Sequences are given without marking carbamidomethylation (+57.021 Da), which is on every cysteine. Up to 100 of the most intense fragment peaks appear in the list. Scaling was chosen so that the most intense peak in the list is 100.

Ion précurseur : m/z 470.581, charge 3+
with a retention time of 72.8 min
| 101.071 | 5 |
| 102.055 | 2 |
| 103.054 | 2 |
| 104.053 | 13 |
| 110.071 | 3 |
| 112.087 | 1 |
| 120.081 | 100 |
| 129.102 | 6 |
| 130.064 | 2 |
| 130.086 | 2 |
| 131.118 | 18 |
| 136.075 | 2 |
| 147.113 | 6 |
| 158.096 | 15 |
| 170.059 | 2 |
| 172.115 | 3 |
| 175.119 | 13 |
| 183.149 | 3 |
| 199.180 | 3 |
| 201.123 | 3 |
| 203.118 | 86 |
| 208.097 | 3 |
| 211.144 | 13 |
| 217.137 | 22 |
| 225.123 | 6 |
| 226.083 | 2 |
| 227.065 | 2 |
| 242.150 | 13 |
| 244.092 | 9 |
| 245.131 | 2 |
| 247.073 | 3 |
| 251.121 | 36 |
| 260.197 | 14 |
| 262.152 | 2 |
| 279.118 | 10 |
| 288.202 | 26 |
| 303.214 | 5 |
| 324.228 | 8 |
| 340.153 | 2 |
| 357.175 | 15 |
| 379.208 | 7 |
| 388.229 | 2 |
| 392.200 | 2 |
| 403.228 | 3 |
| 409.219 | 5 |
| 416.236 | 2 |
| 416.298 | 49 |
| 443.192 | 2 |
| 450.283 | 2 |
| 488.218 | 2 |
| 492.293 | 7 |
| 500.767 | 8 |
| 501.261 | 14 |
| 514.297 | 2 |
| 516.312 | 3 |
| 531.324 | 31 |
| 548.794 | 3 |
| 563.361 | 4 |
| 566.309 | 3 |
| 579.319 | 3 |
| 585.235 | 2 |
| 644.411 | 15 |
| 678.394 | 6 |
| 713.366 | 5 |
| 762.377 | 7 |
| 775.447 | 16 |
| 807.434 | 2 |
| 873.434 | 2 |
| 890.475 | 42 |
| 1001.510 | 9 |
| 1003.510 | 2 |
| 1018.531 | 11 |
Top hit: FMLQDMIDLRK
Estimated confidence: 0.99
Runners-up: none
Molecular formula: C62H104N16O17S2
Share of listed intensity explained: 60%
Backbone bonds with an ion: 9 of 10
Protein match: Uncharacterized protein (DPMN_123942, A0A9D4JS11)
Precursor neutral mass: 1408.721 Da
Residues whose order the peaks leave open: F1-M2
Peak identities:
immonium Q	101.07
immonium M	104.05
immonium R-17	112.09
immonium F	120.08
y1-18	129.10
y1-17	130.09
y1	147.11
ML-28 internal	217.14
LQ internal	242.15
QD internal	244.09
ML internal	245.13
DM internal	247.07
a2	251.12
b2	279.12
y2	303.21
LQD internal	357.18
y6(2+)	388.23
b3	392.20
y3	416.30
MLQD internal	488.22
y8-18(2+)	500.77
y8-17(2+)	501.26
y4-17	514.30
y4	531.32
y9(2+)	566.31
y5	644.41
y6	775.45
y7	890.48
y8-17	1001.51
y8	1018.53

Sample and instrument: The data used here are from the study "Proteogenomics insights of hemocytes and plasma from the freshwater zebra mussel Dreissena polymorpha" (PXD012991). In terms of species, the sample is from Dreissena polymorpha. The enzyme used for digestion was trypsin. Instrument used: Q Exactive.